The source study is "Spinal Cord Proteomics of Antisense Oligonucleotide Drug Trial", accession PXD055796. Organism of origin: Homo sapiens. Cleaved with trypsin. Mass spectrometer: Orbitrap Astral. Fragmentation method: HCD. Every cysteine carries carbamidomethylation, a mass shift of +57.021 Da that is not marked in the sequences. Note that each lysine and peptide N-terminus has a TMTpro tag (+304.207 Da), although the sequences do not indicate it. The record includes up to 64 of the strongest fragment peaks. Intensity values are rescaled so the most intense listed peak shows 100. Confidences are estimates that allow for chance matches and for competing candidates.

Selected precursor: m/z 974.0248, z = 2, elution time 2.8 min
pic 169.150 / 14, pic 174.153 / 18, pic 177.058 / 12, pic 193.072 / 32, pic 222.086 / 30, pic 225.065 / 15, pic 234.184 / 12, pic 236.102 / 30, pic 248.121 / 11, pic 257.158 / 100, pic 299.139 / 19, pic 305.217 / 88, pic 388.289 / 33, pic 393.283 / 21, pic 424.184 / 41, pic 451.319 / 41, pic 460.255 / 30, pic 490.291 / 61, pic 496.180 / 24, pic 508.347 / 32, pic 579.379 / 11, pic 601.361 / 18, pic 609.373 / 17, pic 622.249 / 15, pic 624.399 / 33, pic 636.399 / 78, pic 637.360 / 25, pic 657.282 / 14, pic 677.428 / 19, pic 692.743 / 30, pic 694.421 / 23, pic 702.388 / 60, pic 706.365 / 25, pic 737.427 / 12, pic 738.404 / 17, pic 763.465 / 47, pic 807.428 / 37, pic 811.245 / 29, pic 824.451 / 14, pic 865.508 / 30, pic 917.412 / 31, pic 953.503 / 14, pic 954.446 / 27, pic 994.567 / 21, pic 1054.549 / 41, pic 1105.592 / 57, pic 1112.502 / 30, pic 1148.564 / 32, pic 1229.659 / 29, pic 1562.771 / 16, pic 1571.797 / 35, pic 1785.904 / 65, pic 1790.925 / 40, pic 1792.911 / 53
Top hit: ANFTSQETQGAGK
Match probability: 99%
Not ruled out: n/a
Mods: only the fixed ones | Molecular formula: C71[13C]14H137N19[15N]4O28 | Cleavages seen: 10 of 12 | Species: Homo sapiens | Measured neutral mass: 1946.035 Da | Residues the ladder does not order: S5-Q6, T8-Q9
Interpreted peaks:
ion	m/z
y1+ +K	451.319
y2+ +G	508.347
y3+ +A	579.379
y4+ +G	636.399
y6+ +TQ	865.508
y7+ +E	994.567
y12+	1571.797
b2+ +AN	490.291
b3+ +F	637.360
b4+ +T	738.404
b6+ +SQ	953.503
y8-NH3+	1105.592
b5-H2O+	807.428
a3+	609.373
cleaved tag	305.217